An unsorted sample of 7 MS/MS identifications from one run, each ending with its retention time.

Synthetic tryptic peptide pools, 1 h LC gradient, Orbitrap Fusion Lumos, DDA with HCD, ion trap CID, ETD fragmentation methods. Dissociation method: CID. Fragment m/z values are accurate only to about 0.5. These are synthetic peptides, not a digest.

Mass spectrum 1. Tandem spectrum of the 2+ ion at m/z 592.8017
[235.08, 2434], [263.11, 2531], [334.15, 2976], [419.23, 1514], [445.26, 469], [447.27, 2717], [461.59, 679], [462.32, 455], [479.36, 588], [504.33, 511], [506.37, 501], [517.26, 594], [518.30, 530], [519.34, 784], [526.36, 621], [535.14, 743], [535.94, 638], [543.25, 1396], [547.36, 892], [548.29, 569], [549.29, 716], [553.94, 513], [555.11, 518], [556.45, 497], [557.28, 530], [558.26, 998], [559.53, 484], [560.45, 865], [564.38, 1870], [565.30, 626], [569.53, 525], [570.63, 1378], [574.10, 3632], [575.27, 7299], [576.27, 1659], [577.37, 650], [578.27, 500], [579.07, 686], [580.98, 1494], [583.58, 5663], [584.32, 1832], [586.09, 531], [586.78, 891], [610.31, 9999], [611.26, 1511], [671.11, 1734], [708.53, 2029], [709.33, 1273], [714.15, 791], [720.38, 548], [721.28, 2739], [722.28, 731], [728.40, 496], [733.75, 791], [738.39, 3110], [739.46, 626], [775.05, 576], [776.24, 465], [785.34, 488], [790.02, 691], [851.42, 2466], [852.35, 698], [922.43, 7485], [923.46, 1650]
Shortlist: {"VYALQPLDHE": "99%"}
What each peak is: a2 at 235.08; b2 at 263.11; b3 at 334.15; a4 at 419.23; b4 at 447.27; y9++ at 543.25; b5-H2O at 557.28; b5-NH3 at 558.26; b5 at 575.27; b5 iso1 at 576.27; precursor-H2O++ at 583.58; y5 at 610.31; y5 iso1 at 611.26; y6-H2O at 720.38; y6-NH3 at 721.28; y6-NH3 iso1 at 722.28; y6 at 738.39; y6 iso1 at 739.46; y7 at 851.42; y7 iso1 at 852.35; y8 at 922.43; y8 iso1 at 923.46
RT: 33.4 min

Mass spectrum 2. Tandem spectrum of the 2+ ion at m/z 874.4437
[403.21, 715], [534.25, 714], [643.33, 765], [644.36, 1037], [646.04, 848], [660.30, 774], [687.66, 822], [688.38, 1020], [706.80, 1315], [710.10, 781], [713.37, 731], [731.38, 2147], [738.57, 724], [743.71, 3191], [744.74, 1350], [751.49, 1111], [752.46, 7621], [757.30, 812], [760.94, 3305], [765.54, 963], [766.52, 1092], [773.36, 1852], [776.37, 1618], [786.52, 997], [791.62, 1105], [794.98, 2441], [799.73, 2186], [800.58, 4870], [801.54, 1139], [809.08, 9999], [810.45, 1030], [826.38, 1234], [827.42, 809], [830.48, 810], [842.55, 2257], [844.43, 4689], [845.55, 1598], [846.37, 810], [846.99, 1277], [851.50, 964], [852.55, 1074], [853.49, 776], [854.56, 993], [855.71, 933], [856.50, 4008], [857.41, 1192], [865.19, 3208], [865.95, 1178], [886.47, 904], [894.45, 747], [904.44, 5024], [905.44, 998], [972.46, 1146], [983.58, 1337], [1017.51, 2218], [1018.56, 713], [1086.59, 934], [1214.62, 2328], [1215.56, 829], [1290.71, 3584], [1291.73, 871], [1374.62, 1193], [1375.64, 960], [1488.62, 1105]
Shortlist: {"SEIQC[Carbamidomethyl]IIKNQC[Carbamidomethyl]ELL": "99%"}
What each peak is: y4 at 534.25; y5-H2O at 644.36; y10++ at 646.04; y11++ at 710.10; b6-H2O at 713.37; b6 at 731.38; b12++ at 752.46; y12++ at 766.52; y6 at 776.37; b13++ at 809.08; b7-H2O at 826.38; b7 at 844.43; b7 iso1 at 845.55; precursor-H2O++ at 865.19; y7-H2O at 886.47; y7 at 904.44; y7 iso1 at 905.44; b8 at 972.46; y8 at 1017.51; y8 iso1 at 1018.56; b9 at 1086.59; b10 at 1214.62; b10 iso1 at 1215.56; y10 at 1290.71; y10 iso1 at 1291.73; b11 at 1374.62; b11 iso1 at 1375.64
RT: 43.2 min

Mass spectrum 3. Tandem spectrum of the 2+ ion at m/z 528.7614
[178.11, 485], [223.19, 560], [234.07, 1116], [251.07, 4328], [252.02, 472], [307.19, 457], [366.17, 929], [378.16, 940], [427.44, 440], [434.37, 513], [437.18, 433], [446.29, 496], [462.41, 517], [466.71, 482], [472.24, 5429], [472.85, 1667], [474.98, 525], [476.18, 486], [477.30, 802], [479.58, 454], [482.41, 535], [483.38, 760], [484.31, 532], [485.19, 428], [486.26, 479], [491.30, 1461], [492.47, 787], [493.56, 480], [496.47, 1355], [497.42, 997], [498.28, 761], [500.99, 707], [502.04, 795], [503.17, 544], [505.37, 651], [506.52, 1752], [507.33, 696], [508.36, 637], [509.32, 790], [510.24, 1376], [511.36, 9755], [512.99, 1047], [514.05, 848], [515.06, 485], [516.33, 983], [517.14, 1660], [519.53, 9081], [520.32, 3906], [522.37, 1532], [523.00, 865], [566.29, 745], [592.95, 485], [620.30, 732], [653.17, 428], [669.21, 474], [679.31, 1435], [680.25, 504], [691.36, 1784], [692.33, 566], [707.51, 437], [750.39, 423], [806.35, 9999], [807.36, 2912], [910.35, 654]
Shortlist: {"LHDAEIAC[Carbamidomethyl]K": "99%"}
What each peak is: a2 at 223.19; b2-NH3 at 234.07; b2 at 251.07; y2 at 307.19; b3 at 366.17; y3 at 378.16; b4 at 437.18; y8++ at 472.24; y4 at 491.30; precursor-H2O++ at 519.53; b5 at 566.29; y5 at 620.30; b6 at 679.31; b6 iso1 at 680.25; y6 at 691.36; y6 iso1 at 692.33; b7 at 750.39; y7 at 806.35; y7 iso1 at 807.36; b8 at 910.35
RT: 13.9 min

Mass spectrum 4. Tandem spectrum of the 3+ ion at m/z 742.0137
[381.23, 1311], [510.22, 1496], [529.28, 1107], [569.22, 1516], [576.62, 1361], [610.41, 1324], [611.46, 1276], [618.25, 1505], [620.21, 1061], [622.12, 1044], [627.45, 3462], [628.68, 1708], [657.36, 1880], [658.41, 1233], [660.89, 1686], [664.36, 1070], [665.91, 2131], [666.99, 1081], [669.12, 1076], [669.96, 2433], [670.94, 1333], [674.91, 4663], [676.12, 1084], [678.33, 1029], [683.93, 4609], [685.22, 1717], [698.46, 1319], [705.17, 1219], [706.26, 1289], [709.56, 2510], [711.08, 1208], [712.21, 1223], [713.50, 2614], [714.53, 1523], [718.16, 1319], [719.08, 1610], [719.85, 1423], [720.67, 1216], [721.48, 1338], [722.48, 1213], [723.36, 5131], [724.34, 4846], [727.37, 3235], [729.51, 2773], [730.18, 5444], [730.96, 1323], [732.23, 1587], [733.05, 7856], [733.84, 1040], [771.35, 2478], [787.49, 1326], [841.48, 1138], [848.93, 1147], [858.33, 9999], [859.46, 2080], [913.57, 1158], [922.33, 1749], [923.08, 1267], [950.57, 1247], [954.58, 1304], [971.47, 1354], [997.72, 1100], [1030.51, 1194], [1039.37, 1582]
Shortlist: {"TGKEIEEYSDTLSNFESFK": "99%"}
What each peak is: y3 at 381.23; y4 at 510.22; b5 at 529.28; b11++ at 627.45; y5 at 657.36; b12-H2O++ at 674.91; b12++ at 683.93; b13++ at 727.37; y6 at 771.35; b7 at 787.49; y7 at 858.33; y7 iso1 at 859.46; b8 at 950.57; y8 at 971.47; b18++ at 1039.37
RT: 40.5 min

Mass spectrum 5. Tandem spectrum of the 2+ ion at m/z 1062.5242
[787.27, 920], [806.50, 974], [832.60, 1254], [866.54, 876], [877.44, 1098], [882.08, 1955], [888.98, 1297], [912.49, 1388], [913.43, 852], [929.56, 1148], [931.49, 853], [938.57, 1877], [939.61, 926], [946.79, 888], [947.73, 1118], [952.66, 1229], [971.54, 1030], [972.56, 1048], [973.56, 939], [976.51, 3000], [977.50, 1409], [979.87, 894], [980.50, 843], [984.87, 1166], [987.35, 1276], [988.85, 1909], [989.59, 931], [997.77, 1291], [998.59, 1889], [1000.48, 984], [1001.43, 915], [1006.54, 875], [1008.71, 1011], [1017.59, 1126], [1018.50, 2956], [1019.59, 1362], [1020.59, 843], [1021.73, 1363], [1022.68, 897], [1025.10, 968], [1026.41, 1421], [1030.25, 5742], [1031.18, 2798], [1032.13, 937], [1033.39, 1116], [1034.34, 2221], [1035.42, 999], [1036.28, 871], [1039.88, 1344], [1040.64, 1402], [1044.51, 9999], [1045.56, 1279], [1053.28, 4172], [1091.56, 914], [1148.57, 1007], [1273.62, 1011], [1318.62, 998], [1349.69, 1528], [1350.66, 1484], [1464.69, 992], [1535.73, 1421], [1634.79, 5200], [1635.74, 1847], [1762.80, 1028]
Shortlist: {"LLLEHEAAVDEEDAVGALTE": "99%"}
What each peak is: b7 at 806.50; b8 at 877.44; b9 at 976.51; b9 iso1 at 977.50; y10 at 1033.39; precursor-H2O++ at 1053.28; b10 at 1091.56; y11 at 1148.57; y13 at 1318.62; b12 at 1349.69; b12 iso1 at 1350.66; b13 at 1464.69; b14 at 1535.73; b15 at 1634.79; b15 iso1 at 1635.74; b17 at 1762.80
RT: 44.7 min

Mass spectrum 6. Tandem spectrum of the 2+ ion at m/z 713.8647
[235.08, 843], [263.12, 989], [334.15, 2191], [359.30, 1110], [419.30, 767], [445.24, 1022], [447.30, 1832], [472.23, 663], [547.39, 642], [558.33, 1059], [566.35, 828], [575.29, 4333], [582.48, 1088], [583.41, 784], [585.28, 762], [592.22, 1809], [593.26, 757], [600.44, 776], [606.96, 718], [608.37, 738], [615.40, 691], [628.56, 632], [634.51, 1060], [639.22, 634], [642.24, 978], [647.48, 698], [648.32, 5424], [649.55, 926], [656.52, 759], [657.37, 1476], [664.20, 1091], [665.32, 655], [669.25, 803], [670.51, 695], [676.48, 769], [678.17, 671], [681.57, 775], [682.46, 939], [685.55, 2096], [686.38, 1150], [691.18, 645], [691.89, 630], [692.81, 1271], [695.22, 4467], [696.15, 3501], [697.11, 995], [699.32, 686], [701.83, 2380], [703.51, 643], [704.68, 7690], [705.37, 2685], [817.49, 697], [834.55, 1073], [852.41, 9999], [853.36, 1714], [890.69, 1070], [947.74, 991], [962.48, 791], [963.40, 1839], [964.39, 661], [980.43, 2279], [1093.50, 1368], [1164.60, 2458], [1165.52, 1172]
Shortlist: {"VYALQPLDHEEL": "99%"}
What each peak is: a2 at 235.08; b2 at 263.12; b3 at 334.15; a4 at 419.30; b4 at 447.30; b5-NH3 at 558.33; b5 at 575.29; y5 at 642.24; b11++ at 648.32; precursor-H2O++ at 704.68; y7 at 852.41; y7 iso1 at 853.36; y8-H2O at 962.48; y8-NH3 at 963.40; y8-NH3 iso1 at 964.39; y8 at 980.43; y9 at 1093.50; y10 at 1164.60; y10 iso1 at 1165.52
RT: 40.3 min

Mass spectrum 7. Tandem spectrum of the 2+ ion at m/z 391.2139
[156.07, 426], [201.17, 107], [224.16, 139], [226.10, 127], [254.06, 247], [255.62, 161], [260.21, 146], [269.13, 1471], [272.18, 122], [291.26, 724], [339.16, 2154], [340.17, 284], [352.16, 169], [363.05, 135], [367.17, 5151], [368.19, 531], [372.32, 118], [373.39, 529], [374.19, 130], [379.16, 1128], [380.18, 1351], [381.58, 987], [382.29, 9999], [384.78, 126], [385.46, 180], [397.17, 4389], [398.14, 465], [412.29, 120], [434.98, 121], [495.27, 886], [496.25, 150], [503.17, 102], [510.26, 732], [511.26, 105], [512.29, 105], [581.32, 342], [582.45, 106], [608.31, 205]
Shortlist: {"EAAIQLH": "99%"}
What each peak is: y1 at 156.07; b3-H2O at 254.06; y2 at 269.13; y5++ at 291.26; b4-H2O at 367.17; y3-H2O at 379.16; y3-NH3 at 380.18; precursor-H2O++ at 382.29; y3 at 397.17; y3 iso1 at 398.14; b5-H2O at 495.27; y4 at 510.26; y4 iso1 at 511.26; y5 at 581.32; y5 iso1 at 582.45; b6-H2O at 608.31
RT: 22.7 min